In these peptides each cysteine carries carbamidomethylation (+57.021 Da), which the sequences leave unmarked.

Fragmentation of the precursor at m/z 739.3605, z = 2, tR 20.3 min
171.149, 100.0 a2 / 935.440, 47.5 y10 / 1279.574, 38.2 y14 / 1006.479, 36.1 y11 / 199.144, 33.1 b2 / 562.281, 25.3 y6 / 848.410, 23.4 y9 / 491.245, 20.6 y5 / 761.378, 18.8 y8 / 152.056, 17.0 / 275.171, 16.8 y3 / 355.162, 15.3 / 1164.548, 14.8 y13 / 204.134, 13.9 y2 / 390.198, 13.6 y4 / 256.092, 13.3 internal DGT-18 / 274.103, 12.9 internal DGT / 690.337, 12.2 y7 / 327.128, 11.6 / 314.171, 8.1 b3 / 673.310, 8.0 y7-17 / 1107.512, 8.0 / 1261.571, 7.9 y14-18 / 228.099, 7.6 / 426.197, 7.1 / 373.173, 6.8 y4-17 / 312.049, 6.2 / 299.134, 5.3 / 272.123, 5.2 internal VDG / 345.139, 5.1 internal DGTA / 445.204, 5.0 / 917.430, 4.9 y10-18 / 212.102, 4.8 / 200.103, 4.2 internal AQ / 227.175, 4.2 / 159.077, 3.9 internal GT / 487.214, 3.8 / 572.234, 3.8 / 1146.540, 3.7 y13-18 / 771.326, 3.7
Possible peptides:
1) VVDGTASSAQATDAGK [0.99]
Mods: none
Elemental formula: C59H100N18O26
Theoretical neutral mass: 1476.7056 Da
Precursor mass error: +0.6 ppm
Backbone bonds with an ion: 12 of 15
Organism: Cupriavidus metallidurans
Observed mass: 1476.706 Da

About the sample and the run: Derived from Cupriavidus metallidurans CH34. Recorded for this sample: medium: Tris-buffered mineral salt medium with sodium gluconate. Proteins were proteolysed with trypsin. Note that the data were acquired on Orbitrap Exploris 480 with HCD fragmentation.